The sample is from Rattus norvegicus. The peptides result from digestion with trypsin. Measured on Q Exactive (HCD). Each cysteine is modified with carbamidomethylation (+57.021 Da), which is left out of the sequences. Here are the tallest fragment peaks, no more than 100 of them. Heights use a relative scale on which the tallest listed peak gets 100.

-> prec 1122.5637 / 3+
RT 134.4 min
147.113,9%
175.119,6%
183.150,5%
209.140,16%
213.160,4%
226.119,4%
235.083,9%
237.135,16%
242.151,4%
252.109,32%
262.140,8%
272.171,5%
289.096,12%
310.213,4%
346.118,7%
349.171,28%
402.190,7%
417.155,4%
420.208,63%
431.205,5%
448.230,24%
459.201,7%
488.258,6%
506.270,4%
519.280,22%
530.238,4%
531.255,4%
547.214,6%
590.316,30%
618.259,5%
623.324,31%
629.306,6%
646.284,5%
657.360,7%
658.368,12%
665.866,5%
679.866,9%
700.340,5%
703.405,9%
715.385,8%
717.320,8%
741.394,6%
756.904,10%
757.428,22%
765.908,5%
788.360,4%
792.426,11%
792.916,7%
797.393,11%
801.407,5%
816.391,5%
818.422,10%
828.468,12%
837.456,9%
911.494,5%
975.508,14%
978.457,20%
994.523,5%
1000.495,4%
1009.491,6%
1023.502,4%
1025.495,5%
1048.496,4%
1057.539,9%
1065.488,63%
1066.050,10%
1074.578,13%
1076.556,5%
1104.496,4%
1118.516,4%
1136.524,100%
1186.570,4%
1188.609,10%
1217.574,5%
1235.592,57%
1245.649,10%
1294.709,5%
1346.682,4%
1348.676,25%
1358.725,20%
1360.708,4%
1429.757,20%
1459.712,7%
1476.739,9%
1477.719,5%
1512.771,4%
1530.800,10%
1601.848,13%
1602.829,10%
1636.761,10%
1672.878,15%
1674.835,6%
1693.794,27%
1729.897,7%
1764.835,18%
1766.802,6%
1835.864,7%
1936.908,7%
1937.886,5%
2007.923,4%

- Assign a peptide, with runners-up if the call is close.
  NHPVPIVAM[Oxidation]VNGLATAAGCQLVASCDIAVASDK
ID confidence: confident, 99%
Not ruled out: nothing close

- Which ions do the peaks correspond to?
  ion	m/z
y11+	1136.524
y10+	1065.488
y4+	420.208
y12+	1235.592
b2+	252.109
b12++	623.324
y6+	590.316
y3+	349.171
y16+	1693.794
y13+	1348.676
b4+	448.230
b7+	757.428
y5+	519.280
b14+	1429.757
b13+	1358.725
y9+	978.457
y17+	1764.835
b17+	1672.878
b9+	975.508
b10+	1074.578
b16+	1601.848
b8+	828.468
internal CQ	289.096
b6+	658.368
b16-H2O++	792.426
b15-H2O++	756.904
b21++	1066.050
y8+	818.422
b15+	1530.800
b12+	1245.649
y15+	1636.761
b11+	1188.609
y7+	703.405
y14+	1476.739
b13++	679.866
b2-NH3+	235.083
y1+	147.113
b14++	715.385
y2+	262.140
internal GCQ	346.118
b16-NH3++	792.916
y29++	1459.712
internal GCQL	459.201
y18+	1835.864
b18+	1729.897
y19+	1936.908
b9++	488.258
b4-NH3+	431.205
b15++	765.908
y12-H2O+	1217.574
b20-H2O++	1000.495
y11-H2O+	1118.516
internal AGCQ	417.155
internal VPI	310.213
internal IV	213.160
internal QL	242.151

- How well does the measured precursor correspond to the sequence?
  From the calculated m/z, 1122.5599, an error of +3.4 ppm follows.

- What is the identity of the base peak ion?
  The ion at m/z 1136.524 is y11+, corresponding to the last 11 residues (ASCDIAVASDK), charge 1+.